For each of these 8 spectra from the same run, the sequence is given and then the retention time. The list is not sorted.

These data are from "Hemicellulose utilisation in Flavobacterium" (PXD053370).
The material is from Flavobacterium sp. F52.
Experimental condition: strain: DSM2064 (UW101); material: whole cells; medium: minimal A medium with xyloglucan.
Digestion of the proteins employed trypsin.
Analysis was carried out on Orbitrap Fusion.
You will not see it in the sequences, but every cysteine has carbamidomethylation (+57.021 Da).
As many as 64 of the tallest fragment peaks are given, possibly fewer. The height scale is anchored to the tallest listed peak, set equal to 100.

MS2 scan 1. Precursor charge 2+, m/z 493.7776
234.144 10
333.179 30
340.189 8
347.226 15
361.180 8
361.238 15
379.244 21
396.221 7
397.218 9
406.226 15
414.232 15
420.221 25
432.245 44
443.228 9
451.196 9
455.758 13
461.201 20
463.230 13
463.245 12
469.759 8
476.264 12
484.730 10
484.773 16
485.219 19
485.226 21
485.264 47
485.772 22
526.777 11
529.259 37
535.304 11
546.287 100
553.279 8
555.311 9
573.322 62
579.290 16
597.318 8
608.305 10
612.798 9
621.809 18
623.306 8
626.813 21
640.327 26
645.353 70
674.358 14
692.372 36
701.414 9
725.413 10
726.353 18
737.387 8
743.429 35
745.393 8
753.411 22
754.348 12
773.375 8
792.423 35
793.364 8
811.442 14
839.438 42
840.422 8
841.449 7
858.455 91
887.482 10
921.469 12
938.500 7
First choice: KDGLPEISK
Probability correct: 99%
Fragment assignments:
  234.144 y(2)
  347.226 y(3)
  476.264 y(4)
  573.322 y(5)
  743.429 y(7)
  858.455 y(8)
  414.232 b(4)
  640.327 b(6)
  753.411 b(7)
  555.311 y(5)-18
  725.413 y(7)-18
  396.221 b(4)-18
  623.306 b(6)-17
  484.773 parent-18^2
  485.264 parent-17^2
tR = 16.9 min

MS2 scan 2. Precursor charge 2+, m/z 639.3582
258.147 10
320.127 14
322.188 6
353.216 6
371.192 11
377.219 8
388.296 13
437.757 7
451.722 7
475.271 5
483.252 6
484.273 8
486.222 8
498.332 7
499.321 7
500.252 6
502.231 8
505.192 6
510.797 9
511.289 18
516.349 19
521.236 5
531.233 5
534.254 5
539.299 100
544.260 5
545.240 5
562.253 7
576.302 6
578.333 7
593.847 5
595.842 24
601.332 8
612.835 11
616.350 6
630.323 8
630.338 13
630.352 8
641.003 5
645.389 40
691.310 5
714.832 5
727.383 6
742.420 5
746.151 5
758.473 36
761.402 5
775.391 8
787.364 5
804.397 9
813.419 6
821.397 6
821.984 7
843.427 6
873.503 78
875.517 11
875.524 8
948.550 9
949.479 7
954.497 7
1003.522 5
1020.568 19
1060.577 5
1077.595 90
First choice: SLGFDLEQLKK
Probability correct: 99%
Fragment assignments:
  388.296 y(3)
  516.349 y(4)
  645.389 y(5)
  758.473 y(6)
  873.503 y(7)
  1020.568 y(8)
  510.797 y(8)^2
  1077.595 y(9)
  539.299 y(9)^2
  595.842 y(10)^2
  258.147 b(3)
  1003.522 b(9)
  499.321 y(4)-17
  1060.577 y(9)-17
  502.231 b(5)-18
  630.352 parent-18^2
  371.192 LEQ internal
  484.273 LEQL internal
  486.222 DLEQ internal
tR = 32.8 min

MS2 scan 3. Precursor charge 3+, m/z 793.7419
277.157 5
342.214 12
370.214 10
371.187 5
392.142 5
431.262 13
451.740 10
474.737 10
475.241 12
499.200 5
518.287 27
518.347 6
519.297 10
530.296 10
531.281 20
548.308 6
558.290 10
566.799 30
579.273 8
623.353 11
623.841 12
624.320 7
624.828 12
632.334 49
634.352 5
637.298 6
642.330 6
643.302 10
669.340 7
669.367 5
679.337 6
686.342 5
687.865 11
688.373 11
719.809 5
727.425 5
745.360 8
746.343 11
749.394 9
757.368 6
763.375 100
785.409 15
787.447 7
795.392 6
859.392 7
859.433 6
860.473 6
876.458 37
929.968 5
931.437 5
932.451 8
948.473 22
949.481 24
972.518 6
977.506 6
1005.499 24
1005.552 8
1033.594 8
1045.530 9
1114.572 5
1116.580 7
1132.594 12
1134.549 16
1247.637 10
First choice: VGNVGSASIYLALEELMNSGNLK
Probability correct: 99%
Fragment assignments:
  431.262 y(4)
  518.287 y(5)
  632.334 y(6)
  763.375 y(7)
  876.458 y(8)
  1005.499 y(9)
  1134.549 y(10)
  1247.637 y(11)
  624.320 y(11)^2
  370.214 b(4)
  785.409 b(9)
  948.473 b(10)
  1132.594 b(12)
  745.360 y(7)-18
  746.343 y(7)-17
  859.433 y(8)-17
  931.437 b(10)-17
  1114.572 b(12)-18
  342.214 a(4)
  949.481 b(10) 13C
tR = 47.2 min

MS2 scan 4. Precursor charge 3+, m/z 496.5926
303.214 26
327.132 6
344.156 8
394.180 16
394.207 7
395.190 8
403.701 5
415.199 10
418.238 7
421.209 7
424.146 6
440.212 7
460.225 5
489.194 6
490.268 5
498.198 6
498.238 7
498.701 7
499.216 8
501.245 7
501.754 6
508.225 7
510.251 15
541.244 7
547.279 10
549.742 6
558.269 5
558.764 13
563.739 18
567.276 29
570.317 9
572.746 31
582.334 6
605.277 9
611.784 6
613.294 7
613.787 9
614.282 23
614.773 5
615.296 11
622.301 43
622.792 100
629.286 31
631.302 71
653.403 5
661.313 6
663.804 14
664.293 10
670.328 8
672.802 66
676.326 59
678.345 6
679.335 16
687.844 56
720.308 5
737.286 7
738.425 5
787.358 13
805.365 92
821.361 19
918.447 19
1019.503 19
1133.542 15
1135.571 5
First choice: ILQNTIEEEDKR
Probability correct: 99%
Fragment assignments:
  303.214 y(2)
  418.238 y(3)
  547.279 y(4)
  676.326 y(5)
  805.365 y(6)
  918.447 y(7)
  1019.503 y(8)
  510.251 y(8)^2
  1133.542 y(9)
  567.276 y(9)^2
  631.302 y(10)^2
  687.844 y(11)^2
  570.317 b(5)
  787.358 y(6)-18
  394.180 y(6)-18^2
  501.245 y(8)-18^2
  558.269 y(9)-18^2
  558.764 y(9)-17^2
  622.301 y(10)-18^2
  622.792 y(10)-17^2
  679.335 y(11)-17^2
  344.156 QNT internal
tR = 16.7 min

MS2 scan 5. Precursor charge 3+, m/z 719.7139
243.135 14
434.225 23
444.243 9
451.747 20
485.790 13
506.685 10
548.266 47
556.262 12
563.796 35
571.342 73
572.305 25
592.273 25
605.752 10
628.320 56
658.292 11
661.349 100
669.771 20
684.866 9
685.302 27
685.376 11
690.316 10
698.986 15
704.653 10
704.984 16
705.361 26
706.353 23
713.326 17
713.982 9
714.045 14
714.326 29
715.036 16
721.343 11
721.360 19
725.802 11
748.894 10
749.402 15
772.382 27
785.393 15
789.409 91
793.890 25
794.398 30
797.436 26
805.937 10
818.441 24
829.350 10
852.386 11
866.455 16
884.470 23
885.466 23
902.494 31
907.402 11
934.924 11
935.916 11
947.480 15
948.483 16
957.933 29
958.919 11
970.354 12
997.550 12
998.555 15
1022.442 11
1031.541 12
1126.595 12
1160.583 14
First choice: SKIELPESIEELQLNSAEK
Probability correct: 99%
Fragment assignments:
  434.225 y(4)
  548.266 y(5)
  661.349 y(6)
  789.409 y(7)
  902.494 y(8)
  451.747 y(8)^2
  1031.541 y(9)
  1160.583 y(10)
  793.890 y(14)^2
  571.342 b(5)
  797.436 b(7)
  884.470 b(8)
  997.550 b(9)
  1126.595 b(10)
  563.796 b(10)^2
  628.320 b(11)^2
  684.866 b(12)^2
  748.894 b(13)^2
  772.382 y(7)-17
  885.466 y(8)-17
  785.393 y(14)-17^2
  866.455 b(8)-18
  714.045 parent-17^3
  243.135 IE internal
  556.262 PESIE internal
  685.302 PESIEE internal
  749.402 b(13)^2 13C
  794.398 y(14)^2 13C
tR = 38.5 min

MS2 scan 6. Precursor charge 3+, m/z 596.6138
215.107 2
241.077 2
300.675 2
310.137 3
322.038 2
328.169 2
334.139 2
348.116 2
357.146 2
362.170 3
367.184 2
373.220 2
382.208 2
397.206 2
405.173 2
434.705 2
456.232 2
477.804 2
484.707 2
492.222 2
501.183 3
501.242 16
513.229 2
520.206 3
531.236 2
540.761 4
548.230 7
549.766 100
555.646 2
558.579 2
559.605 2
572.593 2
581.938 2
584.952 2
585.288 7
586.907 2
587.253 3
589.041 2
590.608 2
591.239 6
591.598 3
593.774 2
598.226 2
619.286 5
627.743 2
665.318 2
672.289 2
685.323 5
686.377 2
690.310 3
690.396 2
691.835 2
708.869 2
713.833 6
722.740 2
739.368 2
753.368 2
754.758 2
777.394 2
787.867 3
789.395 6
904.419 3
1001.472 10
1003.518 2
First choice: VDFGEAAPPDGIYHSGR
Probability correct: 99%
Fragment assignments:
  456.232 y(4)
  619.286 y(5)
  789.395 y(7)
  904.419 y(8)
  1001.472 y(9)
  501.242 y(9)^2
  549.766 y(10)^2
  585.288 y(11)^2
  685.323 y(13)^2
  713.833 y(14)^2
  362.170 b(3)
  548.230 b(5)
  690.310 b(7)
  540.761 y(10)-18^2
  672.289 b(7)-18
  590.608 parent-18^3
  310.137 PPD internal
  334.139 FGE internal
  405.173 FGEA internal
tR = 26.6 min

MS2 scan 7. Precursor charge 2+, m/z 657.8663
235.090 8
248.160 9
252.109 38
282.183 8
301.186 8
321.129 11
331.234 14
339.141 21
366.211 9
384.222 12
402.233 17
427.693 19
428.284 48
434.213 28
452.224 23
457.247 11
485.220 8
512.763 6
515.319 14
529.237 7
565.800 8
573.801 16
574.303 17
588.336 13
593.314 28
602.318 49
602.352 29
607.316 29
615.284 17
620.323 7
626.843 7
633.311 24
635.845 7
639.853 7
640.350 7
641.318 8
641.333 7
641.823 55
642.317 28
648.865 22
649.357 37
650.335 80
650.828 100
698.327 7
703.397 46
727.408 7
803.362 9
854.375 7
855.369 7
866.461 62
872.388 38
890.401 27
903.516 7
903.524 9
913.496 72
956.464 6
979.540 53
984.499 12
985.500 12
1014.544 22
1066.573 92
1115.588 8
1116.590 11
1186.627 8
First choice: KATTPEVAADLAK
Probability correct: 99%
Fragment assignments:
  331.234 y(3)
  588.336 y(6)
  913.496 y(9)
  457.247 y(9)^2
  1014.544 y(10)
  1115.588 y(11)
  1186.627 y(12)
  301.186 b(3)
  402.233 b(4)
  984.499 b(10)
  384.222 b(4)-18
  648.865 parent-18^2
  649.357 parent-17^2
  985.500 b(10) 13C
  1116.590 y(11) 13C
tR = 18.4 min

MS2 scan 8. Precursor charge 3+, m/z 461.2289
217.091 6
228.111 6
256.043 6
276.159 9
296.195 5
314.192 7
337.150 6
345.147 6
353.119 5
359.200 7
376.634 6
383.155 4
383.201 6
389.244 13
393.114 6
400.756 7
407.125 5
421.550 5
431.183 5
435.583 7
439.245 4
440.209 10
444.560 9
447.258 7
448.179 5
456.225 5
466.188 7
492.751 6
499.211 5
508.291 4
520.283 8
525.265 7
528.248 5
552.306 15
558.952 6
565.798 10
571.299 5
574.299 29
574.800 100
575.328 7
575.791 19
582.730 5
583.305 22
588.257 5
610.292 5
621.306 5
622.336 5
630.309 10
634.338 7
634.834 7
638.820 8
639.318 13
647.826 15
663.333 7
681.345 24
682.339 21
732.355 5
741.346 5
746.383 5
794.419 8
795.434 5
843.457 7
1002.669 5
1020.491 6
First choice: SEQDKIEYLEK
Probability correct: 90%
Fragment assignments:
  276.159 y(2)
  389.244 y(3)
  552.306 y(4)
  681.345 y(5)
  794.419 y(6)
  583.305 y(9)^2
  647.826 y(10)^2
  345.147 b(3)
  588.257 b(5)
  663.333 y(5)-18
  574.299 y(9)-18^2
  574.800 y(9)-17^2
  638.820 y(10)-18^2
  639.318 y(10)-17^2
tR = 19.8 min